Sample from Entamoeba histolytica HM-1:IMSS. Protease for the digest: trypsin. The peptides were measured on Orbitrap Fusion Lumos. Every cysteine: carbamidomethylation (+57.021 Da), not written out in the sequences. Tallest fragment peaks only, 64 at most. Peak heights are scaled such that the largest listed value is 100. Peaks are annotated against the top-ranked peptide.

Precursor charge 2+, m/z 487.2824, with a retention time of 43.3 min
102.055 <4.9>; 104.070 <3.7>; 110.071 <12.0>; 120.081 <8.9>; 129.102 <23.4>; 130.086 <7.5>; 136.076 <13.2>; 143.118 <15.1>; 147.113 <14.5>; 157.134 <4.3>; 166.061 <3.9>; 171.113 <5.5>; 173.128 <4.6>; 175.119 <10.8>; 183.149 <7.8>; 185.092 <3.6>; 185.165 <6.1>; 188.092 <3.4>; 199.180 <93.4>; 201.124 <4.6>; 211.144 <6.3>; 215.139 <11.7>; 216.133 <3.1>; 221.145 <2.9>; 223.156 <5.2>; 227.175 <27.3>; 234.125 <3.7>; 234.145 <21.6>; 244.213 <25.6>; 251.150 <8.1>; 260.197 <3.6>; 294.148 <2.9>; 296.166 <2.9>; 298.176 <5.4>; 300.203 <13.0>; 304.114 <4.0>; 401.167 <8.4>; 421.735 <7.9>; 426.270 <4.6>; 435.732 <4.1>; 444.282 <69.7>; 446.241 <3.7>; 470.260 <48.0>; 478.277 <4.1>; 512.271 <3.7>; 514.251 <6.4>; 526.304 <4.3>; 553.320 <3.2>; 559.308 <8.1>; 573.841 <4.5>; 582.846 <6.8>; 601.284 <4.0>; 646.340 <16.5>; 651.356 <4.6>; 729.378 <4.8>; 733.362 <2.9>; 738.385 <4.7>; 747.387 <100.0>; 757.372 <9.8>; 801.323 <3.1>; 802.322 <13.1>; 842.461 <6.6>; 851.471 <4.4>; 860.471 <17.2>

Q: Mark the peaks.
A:
- y7, 747.387
- a2, 199.180
- y4, 444.282
- b2, 227.175
- y1-H2O, 129.102
- y2, 234.145
- y8, 860.471
- y6, 646.340
- y1, 147.113
- int LT, 215.139
- int TSDP, 401.167
- y5, 559.308
- y8-H2O²⁺, 421.735
- int PI-CO, 183.149
- y1-NH3, 130.086
- y8-H2O, 842.461
- int PI, 211.144
- int PIS, 298.176
- y7-H2O, 729.378
- int IS-CO, 173.128
- int IS, 201.124
- y4-H2O, 426.270
- p-H2O²⁺, 478.277
- int TSD, 304.114
- b5-H2O, 512.271
- y2-H2O, 216.133

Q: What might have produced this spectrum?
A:
  LLTSDPISK (99%)

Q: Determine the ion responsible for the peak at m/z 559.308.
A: At m/z 559.308 the ion is y5, which denotes the last 5 residues (DPISK), charge 1+.

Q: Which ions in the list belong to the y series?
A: y1, y2, y4, y5, y6, y7 and y8.

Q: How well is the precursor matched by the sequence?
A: The error is +1.1 ppm relative to the theoretical m/z of 487.2819.

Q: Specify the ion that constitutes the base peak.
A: The peak at m/z 747.387 comes from y7, that is, the last 7 residues (TSDPISK), charge 1+.